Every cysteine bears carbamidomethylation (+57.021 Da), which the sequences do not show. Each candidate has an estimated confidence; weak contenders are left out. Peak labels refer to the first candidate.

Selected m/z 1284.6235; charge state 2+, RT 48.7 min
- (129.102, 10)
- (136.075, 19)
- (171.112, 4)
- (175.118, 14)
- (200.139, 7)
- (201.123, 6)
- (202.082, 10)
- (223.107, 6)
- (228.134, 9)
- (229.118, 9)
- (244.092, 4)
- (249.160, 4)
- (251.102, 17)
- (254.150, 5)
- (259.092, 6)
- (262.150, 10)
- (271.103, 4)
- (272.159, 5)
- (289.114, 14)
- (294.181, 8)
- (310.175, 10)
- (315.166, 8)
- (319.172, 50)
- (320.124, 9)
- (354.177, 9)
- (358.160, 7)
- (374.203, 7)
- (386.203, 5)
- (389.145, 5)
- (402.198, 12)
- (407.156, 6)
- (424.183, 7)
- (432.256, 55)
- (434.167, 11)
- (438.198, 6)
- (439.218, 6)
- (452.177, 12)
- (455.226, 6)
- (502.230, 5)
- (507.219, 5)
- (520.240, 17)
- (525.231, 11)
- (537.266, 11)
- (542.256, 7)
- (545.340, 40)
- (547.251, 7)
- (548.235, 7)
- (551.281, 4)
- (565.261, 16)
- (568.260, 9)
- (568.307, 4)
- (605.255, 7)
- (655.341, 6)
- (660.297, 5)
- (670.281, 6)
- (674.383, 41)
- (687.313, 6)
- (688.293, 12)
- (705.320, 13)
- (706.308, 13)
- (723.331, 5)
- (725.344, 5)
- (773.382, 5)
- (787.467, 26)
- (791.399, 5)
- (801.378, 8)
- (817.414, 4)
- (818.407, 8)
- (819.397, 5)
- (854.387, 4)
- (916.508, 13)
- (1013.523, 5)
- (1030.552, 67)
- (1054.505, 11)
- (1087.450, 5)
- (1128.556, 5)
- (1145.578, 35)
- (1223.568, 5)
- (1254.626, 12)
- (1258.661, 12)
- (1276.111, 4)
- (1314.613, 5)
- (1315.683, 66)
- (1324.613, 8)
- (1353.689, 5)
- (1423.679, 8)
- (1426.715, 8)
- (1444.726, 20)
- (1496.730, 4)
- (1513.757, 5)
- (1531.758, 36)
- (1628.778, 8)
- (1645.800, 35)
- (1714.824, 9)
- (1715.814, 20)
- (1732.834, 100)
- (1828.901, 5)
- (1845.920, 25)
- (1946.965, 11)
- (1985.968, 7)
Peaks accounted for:
y11	1254.63
y9	1054.51
y1-H2O	129.10
b3	310.18
b5	568.26
y2	294.18
b4	439.22
b11	1314.61
y6	725.34
b9	1087.45
y12	1353.69
precursor-NH3 2+	1276.11
y7	854.39
b13-H2O	1496.73
Leading candidate: [Gln->pyro-Glu]-QVVEEFENEKVSITVENSTEFK, high
PTMs: cyclisation to pyroglutamate on the N-terminus | Chemical formula: C113H174N26O42 | Calculated mass: 2567.2279 Da | Precursor error: +1.8 ppm | Share of listed intensity explained: 8% | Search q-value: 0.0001 | From protein: DNA-directed RNA polymerase subunit alpha (rpoA, A0A2G8I966) | Protein positions: 90-111 | Taxon: Prevotella intermedia | Neutral mass: 2567.232 Da | Order taken from the database: Q1-V3, F6-E9, S12-I13, T14-V15, N17-E20, F21-K22
Probably mixed in: YAVENNNNLLVTGYADSATGTPQR (2+, m/z 1284.62): y1 175.12, y8 817.41, y12 1223.57, y13 1324.61, y14 1423.68

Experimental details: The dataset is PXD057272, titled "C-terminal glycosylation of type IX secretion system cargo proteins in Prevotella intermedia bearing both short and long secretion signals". Sample species: Prevotella intermedia ATCC 25611 = DSM 20706. Sample details: strain: ATCC 25611; medium: brain-heart infusion and tryptic soy broth with hemin, vitamin K and cysteine; time: 24 h growth. Digested with trypsin. The instrument was Orbitrap Fusion Lumos.